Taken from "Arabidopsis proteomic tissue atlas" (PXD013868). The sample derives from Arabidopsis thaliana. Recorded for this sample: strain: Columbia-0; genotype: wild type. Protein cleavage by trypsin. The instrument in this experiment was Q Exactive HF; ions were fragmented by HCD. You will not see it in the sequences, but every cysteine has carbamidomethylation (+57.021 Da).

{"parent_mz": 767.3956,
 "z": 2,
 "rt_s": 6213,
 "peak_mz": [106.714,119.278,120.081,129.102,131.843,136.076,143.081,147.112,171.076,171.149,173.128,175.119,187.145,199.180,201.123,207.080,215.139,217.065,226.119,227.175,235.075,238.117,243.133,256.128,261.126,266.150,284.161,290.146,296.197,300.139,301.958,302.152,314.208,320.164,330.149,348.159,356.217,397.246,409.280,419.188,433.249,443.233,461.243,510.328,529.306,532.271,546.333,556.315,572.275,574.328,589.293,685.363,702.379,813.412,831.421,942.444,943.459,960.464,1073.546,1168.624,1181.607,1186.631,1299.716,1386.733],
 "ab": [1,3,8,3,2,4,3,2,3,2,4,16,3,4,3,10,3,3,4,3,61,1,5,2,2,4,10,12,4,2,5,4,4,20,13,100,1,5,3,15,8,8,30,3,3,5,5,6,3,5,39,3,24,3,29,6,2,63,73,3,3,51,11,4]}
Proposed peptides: {"M[Oxidation]SLLLEELGIEDR": "almost certain"}
Chemical formula: C65H112N16O24S; Theoretical neutral mass: 1532.7756 Da; Observed mass: 1532.777 Da
Peak labels: b2-CH4SO 171.076; int. SL-CO 173.128; y1 175.119; int. LL-CO 199.180; int. SL 201.123; a2 207.080; int. LE-CO 215.139; b2-H2O 217.065; int. LL 227.175; b2 235.075; int. LE 243.133; b3-CH4SO 284.161; y2 290.146; int. SLL-H2O 296.197; int. SLL 314.208; a3 320.164; b3-H2O 330.149; b3 348.159; int. LLE 356.217; b4-CH4SO 397.246; y3 419.188; a4 433.249; b4-H2O 443.233; b4 461.243; b5-CH4SO 510.328; y4 532.271; a5 546.333; b5-H2O 556.315; b5 574.328; y5 589.293; b6-H2O 685.363; y6 702.379; y7-H2O 813.412; y7 831.421; y8-H2O 942.444; y8 960.464; y9 1073.546; y10-H2O 1168.624; y10 1186.631; y11 1299.716